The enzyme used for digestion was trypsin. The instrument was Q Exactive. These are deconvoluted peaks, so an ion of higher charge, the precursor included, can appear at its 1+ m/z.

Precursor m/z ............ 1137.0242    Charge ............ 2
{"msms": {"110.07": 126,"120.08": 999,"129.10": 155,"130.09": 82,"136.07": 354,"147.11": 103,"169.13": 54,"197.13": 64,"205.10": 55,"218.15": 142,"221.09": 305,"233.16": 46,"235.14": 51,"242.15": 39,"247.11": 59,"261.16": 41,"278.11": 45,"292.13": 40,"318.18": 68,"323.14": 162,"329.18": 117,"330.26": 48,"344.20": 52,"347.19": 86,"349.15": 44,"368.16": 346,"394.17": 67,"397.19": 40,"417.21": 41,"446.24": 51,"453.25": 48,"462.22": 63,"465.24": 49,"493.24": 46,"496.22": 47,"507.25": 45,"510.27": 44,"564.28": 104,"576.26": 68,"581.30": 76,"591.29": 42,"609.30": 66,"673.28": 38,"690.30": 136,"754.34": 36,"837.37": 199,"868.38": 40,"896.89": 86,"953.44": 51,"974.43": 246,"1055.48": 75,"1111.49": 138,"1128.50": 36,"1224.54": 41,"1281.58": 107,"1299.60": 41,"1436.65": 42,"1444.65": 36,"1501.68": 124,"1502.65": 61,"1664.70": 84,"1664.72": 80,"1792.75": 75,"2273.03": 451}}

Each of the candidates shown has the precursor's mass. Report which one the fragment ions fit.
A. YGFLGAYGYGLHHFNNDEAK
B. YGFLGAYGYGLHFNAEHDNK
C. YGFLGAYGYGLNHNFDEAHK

Candidate A: YGFLGAYGYGLHHFNNDEAK. Series b and y, matched ions: 22 for A, 16 for B and 13 for C.

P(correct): 0.99
Matched peaks: H immonium 110.07; F immonium 120.08; y1-H2O 129.10; y1-NH3 130.09; Y immonium 136.07; y1 147.11; int(GF) 205.10; y2 218.15; b2 221.09; int(FL-CO) 233.16; int(LGA) 242.15; int(FL) 261.16; int(GYG) 278.11; int(GAY) 292.13; int(GFL) 318.18; y3-H2O 329.18; y3 347.19; int(GAYG) 349.15; b3 368.16; y4 462.22; y5 576.26; a6 581.30; b6-H2O 591.29; b6 609.30; y6-NH3 673.28; y6 690.30; b7-H2O 754.34; y7 837.37; y15 2+ 868.38; y16 2+ 896.89; y17 2+ 953.44; y8 974.43; y19 2+ 1055.48; y9 1111.49; prec-NH3 2+ 1128.50; y11 1281.58; b12 1299.60; b13 1436.65; y12 1444.65; y13 1501.68; y14 1664.72; prec 2273.03